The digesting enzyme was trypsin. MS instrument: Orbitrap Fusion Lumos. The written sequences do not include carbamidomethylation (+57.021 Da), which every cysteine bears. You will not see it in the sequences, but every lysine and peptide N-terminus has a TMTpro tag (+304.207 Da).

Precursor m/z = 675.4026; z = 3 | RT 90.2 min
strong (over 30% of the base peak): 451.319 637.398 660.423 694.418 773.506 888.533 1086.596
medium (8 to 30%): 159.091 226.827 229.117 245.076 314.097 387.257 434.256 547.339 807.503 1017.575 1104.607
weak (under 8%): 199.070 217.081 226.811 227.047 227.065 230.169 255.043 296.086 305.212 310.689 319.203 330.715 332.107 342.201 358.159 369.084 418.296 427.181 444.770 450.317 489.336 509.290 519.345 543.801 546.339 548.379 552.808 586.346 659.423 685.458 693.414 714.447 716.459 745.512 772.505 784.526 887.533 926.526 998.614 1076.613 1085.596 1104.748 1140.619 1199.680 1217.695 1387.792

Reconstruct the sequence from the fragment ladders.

The precursor ion (m/z 675.4026, charge 3+) has a neutral mass of 2023.186 Da.

Starting from water plus a proton (19.018), the y series reads from the C-terminus:
y1 451.319: +432.301 = K(+304.21)
y2 637.398: +186.079 = W
y3 694.418: +57.020 = G
y4 807.503: +113.085 = L/I
From: last y ion; to: whole peptide (MH+); difference: 1216.69 = an unread stretch

b fragments, read from the N-terminus, starting with one proton (1.007):
b1 434.256: +433.249 = E with the terminal +304.21
b2 547.339: +113.083 = L/I
b3 660.423: +113.084 = L/I
b4 773.506: +113.083 = L/I
b5 888.533: +115.027 = D
b6 1017.575: +129.042 = E
b7 1104.607: +87.032 = S
b8 1217.695: +113.088 = L/I
b10 1387.792: +170.097 = tentatively A + V, or G + L/I, order unknown
Remainder from the last b ion to MH+ minus water: 618.39 = tentatively K(+304.21) + W, order unknown

The peptide ELLIDESLIGWK is the match, with a theoretical mass of 2023.185 Da. Note that the steps do not separate L from I.

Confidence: 0.99
Assignments:
- 159.09: imm. W
- 199.07: int ES-H2O
- 217.08: int ES
- 227.07: int DE-H2O
- 229.12: int ID
- 245.08: int DE
- 305.21: cleaved tag
- 310.69: y2-NH3++
- 314.10: int DES-H2O
- 319.20: y2++
- 332.11: int DES
- 342.20: int LID
- 358.16: int IDE
- 434.26: b1
- 451.32: y1
- 519.35: a2
- 547.34: b2
- 637.40: y2
- 660.42: b3
- 694.42: y3
- 745.51: a4
- 773.51: b4
- 807.50: y4
- 888.53: b5
- 1017.58: b6
- 1076.61: a7
- 1086.60: b7-H2O
- 1104.61: b7
- 1199.68: b8-H2O
- 1217.70: b8
- 1387.79: b10